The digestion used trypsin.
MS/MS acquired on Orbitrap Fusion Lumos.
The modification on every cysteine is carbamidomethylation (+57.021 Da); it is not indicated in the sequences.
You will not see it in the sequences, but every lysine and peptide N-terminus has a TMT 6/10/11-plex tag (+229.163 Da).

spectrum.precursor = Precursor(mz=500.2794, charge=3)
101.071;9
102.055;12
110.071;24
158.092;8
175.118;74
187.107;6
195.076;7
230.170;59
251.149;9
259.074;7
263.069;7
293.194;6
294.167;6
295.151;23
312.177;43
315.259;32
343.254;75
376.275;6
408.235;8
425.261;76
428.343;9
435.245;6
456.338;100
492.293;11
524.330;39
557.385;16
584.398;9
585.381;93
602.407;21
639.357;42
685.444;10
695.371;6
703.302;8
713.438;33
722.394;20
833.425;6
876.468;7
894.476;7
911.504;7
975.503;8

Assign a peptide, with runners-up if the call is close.
ILEQM(ox)DVIHR
Chance of being right: 0.99
Other possibilities: n/a

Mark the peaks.
456.338 = b2 | 585.381 = b3 | 425.261 = y3 | 343.254 = b1 | 175.118 = y1 | 230.170 = cleaved tag | 312.177 = y2 | 639.357 = y5 | 524.330 = y4 | 713.438 = b4 | 315.259 = a1 | 110.071 = immonium H | 295.151 = y2-NH3 | 722.394 = y6-CH4SO | 557.385 = a3 | 102.055 = immonium E | 685.444 = a4 | 428.343 = a2 | 101.071 = immonium Q | 251.149 = internal-IH | 158.092 = y1-NH3 | 408.235 = y3-NH3 | 975.503 = b6 | 911.504 = b6-CH4SO | 263.069 = internal-M(ox)D | 294.167 = y2-H2O